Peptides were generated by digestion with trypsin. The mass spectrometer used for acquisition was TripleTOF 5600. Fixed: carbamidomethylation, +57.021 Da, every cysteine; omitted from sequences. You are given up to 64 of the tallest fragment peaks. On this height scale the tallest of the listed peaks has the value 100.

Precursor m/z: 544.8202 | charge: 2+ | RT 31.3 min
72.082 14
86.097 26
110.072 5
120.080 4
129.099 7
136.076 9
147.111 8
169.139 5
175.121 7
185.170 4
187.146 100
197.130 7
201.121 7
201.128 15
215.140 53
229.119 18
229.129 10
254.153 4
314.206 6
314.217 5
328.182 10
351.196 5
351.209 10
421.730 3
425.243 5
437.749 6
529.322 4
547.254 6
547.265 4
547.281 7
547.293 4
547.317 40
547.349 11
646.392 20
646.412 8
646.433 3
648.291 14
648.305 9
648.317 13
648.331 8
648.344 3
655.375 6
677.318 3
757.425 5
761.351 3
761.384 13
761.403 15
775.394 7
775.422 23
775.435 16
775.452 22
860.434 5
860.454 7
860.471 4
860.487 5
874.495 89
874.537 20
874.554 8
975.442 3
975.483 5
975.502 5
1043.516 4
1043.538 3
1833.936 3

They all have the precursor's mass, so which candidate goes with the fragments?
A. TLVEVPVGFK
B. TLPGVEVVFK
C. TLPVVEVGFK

Result: A, TLVEVPVGFK. Per candidate, the matched b and y ions number 9 for A, 4 for B and 5 for C.

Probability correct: 99%
Fragment matches: 147.11 -> y1 | 351.21 -> y3 | 547.32 -> y5 | 646.39 -> y6 | 775.44 -> y7 | 874.50 -> y8 | 437.75 -> y8^2+ | 215.14 -> b2 | 314.21 -> b3 | 757.43 -> y7-H2O | 197.13 -> b2-H2O | 425.24 -> b4-H2O | 187.15 -> a2 | 201.12 -> int. VE-CO | 229.12 -> int. VE | 72.08 -> Imm-V | 86.10 -> Imm-L/I | 120.08 -> Imm-F